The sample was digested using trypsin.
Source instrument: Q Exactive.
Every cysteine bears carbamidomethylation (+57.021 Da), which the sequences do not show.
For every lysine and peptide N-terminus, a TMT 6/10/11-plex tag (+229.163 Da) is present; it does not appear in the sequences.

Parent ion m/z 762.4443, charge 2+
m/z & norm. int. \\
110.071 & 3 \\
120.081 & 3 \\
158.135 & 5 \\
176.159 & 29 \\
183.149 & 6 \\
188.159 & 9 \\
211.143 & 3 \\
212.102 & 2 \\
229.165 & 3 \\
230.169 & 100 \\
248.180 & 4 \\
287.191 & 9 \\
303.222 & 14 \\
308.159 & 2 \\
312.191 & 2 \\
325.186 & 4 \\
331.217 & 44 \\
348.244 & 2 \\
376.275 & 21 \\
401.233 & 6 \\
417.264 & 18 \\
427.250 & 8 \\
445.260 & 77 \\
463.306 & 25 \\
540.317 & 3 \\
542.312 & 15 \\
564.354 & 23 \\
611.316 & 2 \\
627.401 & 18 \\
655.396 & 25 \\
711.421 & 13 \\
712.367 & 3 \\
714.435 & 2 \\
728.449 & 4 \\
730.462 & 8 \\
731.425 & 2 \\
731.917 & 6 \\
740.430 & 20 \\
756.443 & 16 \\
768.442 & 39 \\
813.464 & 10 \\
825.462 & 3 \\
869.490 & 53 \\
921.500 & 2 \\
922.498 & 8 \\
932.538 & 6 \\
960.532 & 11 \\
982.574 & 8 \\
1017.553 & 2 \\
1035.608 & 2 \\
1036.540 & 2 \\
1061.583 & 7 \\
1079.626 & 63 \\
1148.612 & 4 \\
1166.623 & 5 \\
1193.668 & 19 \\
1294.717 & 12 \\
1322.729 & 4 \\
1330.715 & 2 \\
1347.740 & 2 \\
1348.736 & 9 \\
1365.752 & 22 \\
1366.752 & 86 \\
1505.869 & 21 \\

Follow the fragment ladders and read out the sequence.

Charge 2+ and m/z 762.4443 put the neutral mass of the precursor at 1522.874 Da.

The y series is read from the C-terminus and starts from water plus a proton (19.018):
y1 376.275: +357.257 = K(+229.16)
y2 463.306: +87.031 = S
y3 564.354: +101.048 = T
y4 711.421: +147.067 = F
y5 768.442: +57.021 = G
y6 869.490: +101.048 = T
y7 982.574: +113.084 = L/I
y8 1079.626: +97.052 = P
y9 1193.668: +114.042 = N
From the end of the y ladder to the whole peptide (MH+): 330.21 = T with the terminal +229.16

Beginning at a proton (1.007), read the b ions from the N-terminus:
b1 331.217: +330.210 = T with the terminal +229.16
b2 445.260: +114.043 = N
b3 542.312: +97.052 = P
b4 655.396: +113.084 = L/I
b5 756.443: +101.047 = T
b6 813.464: +57.021 = G
b7 960.532: +147.068 = F
b8 1061.583: +101.051 = T
b9 1148.612: +87.029 = S
What remains between the final b ion and the whole peptide (MH+, less water)? 357.26 = K(+229.16)

The match is TNPITGFTSK (calculated mass 1522.876 Da). Note that the steps do not separate L from I.

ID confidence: very strong, 99%
Peak labels: 120.08 Imm-F; 183.15 PI-CO internal; 211.14 PI internal; 212.10 NP internal; 230.17 intact tag; 303.22 a1; 312.19 PIT internal; 325.19 NPI internal; 331.22 b1; 376.28 y1; 417.26 a2; 427.25 b2-H2O; 445.26 b2; 463.31 y2; 540.32 y8++; 542.31 b3; 564.35 y3; 627.40 a4; 655.40 b4; 711.42 y4; 728.45 a5; 756.44 b5; 768.44 y5; 813.46 b6; 869.49 y6; 932.54 a7; 960.53 b7; 982.57 y7; 1061.58 b8; 1079.63 y8; 1148.61 b9; 1193.67 y9